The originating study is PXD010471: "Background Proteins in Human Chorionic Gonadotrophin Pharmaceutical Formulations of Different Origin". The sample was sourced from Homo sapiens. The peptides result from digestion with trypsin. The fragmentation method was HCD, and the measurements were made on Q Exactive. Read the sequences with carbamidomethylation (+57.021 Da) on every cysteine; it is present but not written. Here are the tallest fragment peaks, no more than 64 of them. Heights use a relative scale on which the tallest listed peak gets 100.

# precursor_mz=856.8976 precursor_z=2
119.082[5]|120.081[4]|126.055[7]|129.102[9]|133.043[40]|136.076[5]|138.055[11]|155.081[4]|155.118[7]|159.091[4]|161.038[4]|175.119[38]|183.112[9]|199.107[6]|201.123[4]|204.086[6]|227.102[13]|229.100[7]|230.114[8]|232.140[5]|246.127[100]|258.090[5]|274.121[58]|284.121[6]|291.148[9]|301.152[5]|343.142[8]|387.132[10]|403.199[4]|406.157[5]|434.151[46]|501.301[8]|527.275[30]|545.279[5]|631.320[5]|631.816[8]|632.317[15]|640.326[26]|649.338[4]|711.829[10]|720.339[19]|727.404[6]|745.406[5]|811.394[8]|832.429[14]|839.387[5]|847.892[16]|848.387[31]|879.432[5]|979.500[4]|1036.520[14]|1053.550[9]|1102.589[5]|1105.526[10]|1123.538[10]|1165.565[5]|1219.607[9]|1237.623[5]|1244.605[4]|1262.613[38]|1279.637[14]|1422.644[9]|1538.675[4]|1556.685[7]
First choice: CLCPEGFSLSSSGRR 90%
Elemental formula: C69H113N23O24S2 | Share of listed intensity explained: 76% | Cleavages seen: 5 of 14 | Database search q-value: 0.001 | Protein: Fibrillin-1 (FBN1, P35555) | Position in protein: 2038-2052 | Species: Homo sapiens | Order not shown by the fragments: C1-L2, P4-E5, G6-L9, S10-R14
Assigned peaks: y1 175.119, y6 649.338, y10 1053.550, y10^2 527.275, y12 1279.637, y12^2 640.326, y13^2 720.339, b2 274.121, b3 434.151, b14 1538.675, y5-NH3 545.279, y6-H2O 631.320, y6-NH3 632.317, y8-NH3 832.429, y9-NH3 979.500, y10-NH3 1036.520, y11-NH3 1165.565, y12-NH3 1262.613, y12-NH3^2 631.816, y13-NH3 1422.644, y13-NH3^2 711.829, a1 133.043, a2 246.127, a3 406.157, precursor-H2O^2 847.892, precursor-NH3^2 848.387, internal SL-H2O 183.112, internal PE-CO 199.107, internal SL 201.123, internal PE 227.102, internal CP 258.090, internal PEG 284.121, internal CPE 387.132, immonium F 120.081